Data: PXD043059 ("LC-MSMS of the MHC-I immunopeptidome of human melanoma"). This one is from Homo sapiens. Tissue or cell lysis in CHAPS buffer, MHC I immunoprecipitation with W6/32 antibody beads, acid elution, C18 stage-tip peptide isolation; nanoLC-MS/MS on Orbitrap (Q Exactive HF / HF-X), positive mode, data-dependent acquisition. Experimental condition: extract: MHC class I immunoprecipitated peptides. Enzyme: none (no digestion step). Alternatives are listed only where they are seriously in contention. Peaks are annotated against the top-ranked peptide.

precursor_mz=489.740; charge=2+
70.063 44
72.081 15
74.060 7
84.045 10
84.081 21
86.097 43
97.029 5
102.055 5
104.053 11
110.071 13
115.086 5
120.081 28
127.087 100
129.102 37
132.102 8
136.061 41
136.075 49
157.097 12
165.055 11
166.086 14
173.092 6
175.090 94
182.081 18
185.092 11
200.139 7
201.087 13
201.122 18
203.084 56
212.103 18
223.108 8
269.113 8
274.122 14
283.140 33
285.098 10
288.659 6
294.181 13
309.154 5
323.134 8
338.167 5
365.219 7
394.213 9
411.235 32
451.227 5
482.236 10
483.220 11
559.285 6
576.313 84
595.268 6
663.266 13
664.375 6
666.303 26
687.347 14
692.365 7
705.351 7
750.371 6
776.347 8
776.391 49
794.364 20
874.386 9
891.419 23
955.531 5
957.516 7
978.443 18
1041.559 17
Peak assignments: y1 = 166.086, y2 = 294.181, y3 = 365.219, y5 = 576.313, y5++ = 288.659, y6 = 705.351, y7 = 776.391, b2 = 203.084, b3 = 274.122, y5-NH3 = 559.285, y6-H2O = 687.347, a2 = 175.090, internal PNA = 283.140, internal PNAK = 411.235, P immonium = 70.063, E-H2O immonium = 84.045, K-NH3 immonium = 84.081, E immonium = 102.055, M immonium = 104.053, F immonium = 120.081
Peptide call: AMAEPNAKF [near certain]
PTMs: none
Elemental formula: C43H67N11O13S
Intensity explained: 44%
Cleavages seen: 6 of 8
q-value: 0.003
Protein: Squalene monooxygenase (SQLE, Q14534)
Location: 237-245
Protein's organism: Homo sapiens
Measured neutral mass: 977.465 Da
Stretches of unproven order: A1-M2, P5-N6